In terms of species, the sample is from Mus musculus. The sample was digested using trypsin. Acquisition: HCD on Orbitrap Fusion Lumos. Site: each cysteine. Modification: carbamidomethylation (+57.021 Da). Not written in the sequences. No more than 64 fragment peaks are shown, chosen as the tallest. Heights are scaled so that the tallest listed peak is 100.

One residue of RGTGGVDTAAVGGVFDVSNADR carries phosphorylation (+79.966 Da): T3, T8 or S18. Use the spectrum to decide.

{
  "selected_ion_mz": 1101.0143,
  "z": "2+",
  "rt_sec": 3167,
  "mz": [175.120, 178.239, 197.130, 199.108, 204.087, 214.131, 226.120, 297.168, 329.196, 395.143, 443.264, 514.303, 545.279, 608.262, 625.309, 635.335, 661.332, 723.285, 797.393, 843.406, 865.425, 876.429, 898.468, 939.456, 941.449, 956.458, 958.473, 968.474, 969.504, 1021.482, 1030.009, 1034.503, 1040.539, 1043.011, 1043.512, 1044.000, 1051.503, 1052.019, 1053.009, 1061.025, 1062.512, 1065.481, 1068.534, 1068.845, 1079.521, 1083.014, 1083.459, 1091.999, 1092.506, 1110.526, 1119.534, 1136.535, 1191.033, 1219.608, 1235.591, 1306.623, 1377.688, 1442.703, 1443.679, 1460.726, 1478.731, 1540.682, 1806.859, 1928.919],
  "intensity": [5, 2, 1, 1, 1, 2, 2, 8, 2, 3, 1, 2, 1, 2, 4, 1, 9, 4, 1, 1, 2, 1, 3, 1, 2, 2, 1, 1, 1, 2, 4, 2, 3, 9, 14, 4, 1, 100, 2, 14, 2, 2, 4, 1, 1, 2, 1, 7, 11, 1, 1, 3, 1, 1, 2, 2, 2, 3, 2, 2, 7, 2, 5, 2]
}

The signal assigned to b7 at 723.285, y15 at 1478.731 and y19 at 1806.859 is compatible with T3 and not with T8. The evidence from y6 at 661.332, y15 at 1478.731 and y19 at 1806.859 fits T3 and not S18. The peptide is RGT(ph)GGVDTAAVGGVFDVSNADR; the site is T3.

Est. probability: 99%
Labelled peaks:
175.12	y1
214.13	b2
297.17	b3-H3PO4
395.14	b3
608.26	b6
625.31	b7-H3PO4
661.33	y6
723.29	b7
797.39	y16²⁺
1052.02	parent-H3PO4²⁺
1065.48	b11
1079.52	y10
1092.00	parent-H2O²⁺
1092.51	parent-NH3²⁺
1136.54	y11
1235.59	y12
1306.62	y13
1377.69	y14
1442.70	b16-H3PO4
1460.73	y15-H2O
1478.73	y15
1540.68	b16
1806.86	y19
1928.92	b21-H3PO4